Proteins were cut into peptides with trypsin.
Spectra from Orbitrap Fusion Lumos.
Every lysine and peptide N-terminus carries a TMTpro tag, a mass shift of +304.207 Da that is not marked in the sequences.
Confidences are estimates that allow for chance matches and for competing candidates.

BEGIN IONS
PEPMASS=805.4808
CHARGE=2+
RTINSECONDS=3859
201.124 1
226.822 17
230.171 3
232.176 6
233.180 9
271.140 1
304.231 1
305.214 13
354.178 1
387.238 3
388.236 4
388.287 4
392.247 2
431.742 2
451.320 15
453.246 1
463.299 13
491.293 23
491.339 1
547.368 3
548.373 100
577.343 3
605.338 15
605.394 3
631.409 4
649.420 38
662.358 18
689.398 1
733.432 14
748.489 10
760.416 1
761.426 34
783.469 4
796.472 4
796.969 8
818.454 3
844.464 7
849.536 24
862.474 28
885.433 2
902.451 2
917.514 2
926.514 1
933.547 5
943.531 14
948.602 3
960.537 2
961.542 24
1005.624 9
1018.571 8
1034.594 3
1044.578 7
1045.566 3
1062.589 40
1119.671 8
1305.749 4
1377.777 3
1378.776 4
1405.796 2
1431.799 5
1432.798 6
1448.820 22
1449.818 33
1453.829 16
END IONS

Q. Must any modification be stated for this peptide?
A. None.

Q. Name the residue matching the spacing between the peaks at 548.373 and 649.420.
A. A difference of 101.047 is observed; it matches threonine (T), residue mass 101.048.

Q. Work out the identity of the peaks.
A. 451.320 -> y1+ +K, 548.373 -> y2+ +P, 649.420 -> y3+ +T, 748.489 -> y4+ +V, 849.536 -> y5+ +T, 948.602 -> y6+ +V, 1005.624 -> y7+ +G, 1119.671 -> y8+ +N, 491.293 -> b1+ +W, 605.338 -> b2+ +N, 662.358 -> b3+ +G, 761.426 -> b4+ +V, 862.474 -> b5+ +T, 961.542 -> b6+ +V, 1062.589 -> b7+ +T, 631.409 -> y3-H2O+, 844.464 -> b5-H2O+, 943.531 -> b6-H2O+, 1044.578 -> b7-H2O+, 1045.566 -> b7-NH3+, 463.299 -> a1+, 577.343 -> a2+, 733.432 -> a4+, 933.547 -> a6+, 1034.594 -> a7+, 796.472 -> prec-H2O++, 796.969 -> prec-NH3++, 201.124 -> internal VT, 271.140 -> internal NGV, 305.214 -> intact tag

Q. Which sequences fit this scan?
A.
1) WNGVTVTPK [0.99]

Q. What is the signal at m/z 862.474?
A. The m/z 862.474 peak is b5+, meaning the first 5 residues (WNGVT), charge 1+.